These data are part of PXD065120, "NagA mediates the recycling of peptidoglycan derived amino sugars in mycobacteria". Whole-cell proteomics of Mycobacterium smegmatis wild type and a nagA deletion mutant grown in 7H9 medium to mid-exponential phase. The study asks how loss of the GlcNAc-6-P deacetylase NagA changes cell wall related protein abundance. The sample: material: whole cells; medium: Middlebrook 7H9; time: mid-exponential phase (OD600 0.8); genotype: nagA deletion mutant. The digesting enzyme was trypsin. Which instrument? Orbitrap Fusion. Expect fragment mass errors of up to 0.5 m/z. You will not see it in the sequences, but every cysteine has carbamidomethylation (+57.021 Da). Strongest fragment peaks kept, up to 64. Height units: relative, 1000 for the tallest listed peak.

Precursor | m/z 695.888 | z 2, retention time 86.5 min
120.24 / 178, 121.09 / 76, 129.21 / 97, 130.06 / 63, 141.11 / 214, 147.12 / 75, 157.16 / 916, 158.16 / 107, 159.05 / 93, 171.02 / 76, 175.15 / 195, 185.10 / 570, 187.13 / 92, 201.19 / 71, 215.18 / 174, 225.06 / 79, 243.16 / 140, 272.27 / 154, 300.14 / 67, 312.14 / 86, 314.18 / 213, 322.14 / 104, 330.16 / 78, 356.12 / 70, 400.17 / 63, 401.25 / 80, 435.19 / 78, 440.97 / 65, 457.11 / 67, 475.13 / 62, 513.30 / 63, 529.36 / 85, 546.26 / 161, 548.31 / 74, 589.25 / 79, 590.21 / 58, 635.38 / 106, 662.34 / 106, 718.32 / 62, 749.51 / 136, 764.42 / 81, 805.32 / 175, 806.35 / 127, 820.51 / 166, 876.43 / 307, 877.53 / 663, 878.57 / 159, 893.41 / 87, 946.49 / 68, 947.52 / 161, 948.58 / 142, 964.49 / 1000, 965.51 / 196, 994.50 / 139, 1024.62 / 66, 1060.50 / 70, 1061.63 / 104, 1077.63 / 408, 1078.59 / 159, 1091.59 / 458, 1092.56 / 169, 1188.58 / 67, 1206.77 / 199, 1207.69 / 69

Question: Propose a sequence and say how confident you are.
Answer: AIELSGASNLLFR
P(correct): 99%

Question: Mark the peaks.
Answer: 175.15 [y1], 322.14 [y2], 435.19 [y3], 548.31 [y4], 662.34 [y5], 749.51 [y6], 820.51 [y7], 877.53 [y8], 964.49 [y9], 1077.63 [y10], 1206.77 [y11], 185.10 [b2], 314.18 [b3], 946.49 [y9-H2O], 947.52 [y9-NH3], 1188.58 [y11-H2O], 157.16 [a2 or y1-H2O], 120.24 [imm. F], 878.57 [y8 iso1], 965.51 [y9 iso1], 1078.59 [y10 iso1], 1207.69 [y11 iso1]